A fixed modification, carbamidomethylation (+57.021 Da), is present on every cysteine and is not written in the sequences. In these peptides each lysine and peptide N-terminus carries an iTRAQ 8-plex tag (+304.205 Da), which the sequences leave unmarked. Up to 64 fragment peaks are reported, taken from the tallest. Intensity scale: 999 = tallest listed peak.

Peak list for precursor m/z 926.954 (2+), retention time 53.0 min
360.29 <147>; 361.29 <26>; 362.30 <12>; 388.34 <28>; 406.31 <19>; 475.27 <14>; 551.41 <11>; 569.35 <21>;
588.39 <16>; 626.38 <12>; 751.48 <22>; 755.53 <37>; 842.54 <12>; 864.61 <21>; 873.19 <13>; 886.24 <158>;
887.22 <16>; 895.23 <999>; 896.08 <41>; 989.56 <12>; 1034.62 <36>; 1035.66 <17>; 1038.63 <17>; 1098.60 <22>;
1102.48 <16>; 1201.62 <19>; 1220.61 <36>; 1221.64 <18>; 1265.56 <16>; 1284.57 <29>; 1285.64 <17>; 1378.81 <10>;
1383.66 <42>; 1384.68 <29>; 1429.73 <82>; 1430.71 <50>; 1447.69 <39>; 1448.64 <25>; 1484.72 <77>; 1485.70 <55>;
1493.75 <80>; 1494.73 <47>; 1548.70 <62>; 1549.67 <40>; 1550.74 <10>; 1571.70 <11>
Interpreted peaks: 360.29 -> y3 +GQR; 475.27 -> y4 +D; 588.39 -> y5 +L; 751.48 -> y6 +Y; 864.61 -> y7 +L; 1098.60 -> y9 +SM[Oxidation]; 1284.57 -> y11 +GE; 1447.69 -> y12 +Y; 406.31 -> b1 +T; 569.35 -> b2 +Y; 626.38 -> b3 +G; 755.53 -> b4 +E; 842.54 -> b5 +S; 989.56 -> b6 +M[Oxidation]; 1378.81 -> b9 +LYL; 1493.75 -> b10 +D; 1429.73 -> y12-H2O; 551.41 -> b2-H2O; 361.29 -> y3 iso1; 1285.64 -> y11 iso1; 1448.64 -> y12 iso1; 1494.73 -> b10 iso1
ID: TYGESM[Oxidation]LYLDGQR
Est. probability: 99%
Modifications: oxidation on M6
Molecular formula: C73[13C]7H125N20[15N]O27S
Calculated monoisotopic mass: 1851.8980 Da
Bond coverage: 10 of 12
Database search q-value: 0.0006
Measured neutral mass: 1851.893 Da
Order taken from the database: G11-R13

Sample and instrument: Organism: Rattus rattus. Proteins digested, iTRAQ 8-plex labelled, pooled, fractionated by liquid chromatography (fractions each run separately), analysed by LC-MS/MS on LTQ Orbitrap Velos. enzyme=trypsin. For these measurements the instrument was LTQ Orbitrap Velos and fragmentation was done by CID. Fragment masses are of low resolution, good to about 0.5 m/z.